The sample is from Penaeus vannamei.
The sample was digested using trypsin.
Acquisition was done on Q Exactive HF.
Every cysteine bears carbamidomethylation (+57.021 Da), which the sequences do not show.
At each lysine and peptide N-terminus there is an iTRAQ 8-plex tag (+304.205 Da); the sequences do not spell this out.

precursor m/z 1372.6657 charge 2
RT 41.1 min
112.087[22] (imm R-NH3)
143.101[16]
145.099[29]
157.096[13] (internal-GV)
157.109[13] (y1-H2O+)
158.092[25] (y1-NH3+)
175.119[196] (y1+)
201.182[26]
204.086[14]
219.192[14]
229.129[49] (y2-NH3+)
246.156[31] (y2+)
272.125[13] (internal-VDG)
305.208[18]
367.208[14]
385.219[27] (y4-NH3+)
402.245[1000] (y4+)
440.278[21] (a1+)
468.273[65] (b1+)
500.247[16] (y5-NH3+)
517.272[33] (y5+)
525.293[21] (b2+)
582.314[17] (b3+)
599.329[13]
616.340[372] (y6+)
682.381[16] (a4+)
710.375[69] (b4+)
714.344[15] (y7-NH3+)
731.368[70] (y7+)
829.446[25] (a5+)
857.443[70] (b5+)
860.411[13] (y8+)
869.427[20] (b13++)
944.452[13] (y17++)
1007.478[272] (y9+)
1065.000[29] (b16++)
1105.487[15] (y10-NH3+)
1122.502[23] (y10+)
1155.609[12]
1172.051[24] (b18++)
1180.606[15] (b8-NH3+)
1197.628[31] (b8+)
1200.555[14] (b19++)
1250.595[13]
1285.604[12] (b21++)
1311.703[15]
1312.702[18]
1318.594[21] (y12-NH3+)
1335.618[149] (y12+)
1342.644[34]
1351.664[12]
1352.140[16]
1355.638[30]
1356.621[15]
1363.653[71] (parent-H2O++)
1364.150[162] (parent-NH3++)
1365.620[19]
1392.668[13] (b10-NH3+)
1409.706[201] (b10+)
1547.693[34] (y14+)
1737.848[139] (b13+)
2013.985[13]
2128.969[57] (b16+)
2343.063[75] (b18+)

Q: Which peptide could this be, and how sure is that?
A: YGGQFPSRPDNVDFEDVDGVAR
Chance of being right: 0.99

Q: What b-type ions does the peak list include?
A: b1, b2, b3, b4, b5, b8, b10, b13, b16, b18, b19 and b21.

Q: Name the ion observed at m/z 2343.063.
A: Peak at m/z 2343.063, assigned b18+: the first 18 residues (YGGQFPSRPDNVDFEDVD), charge 1+.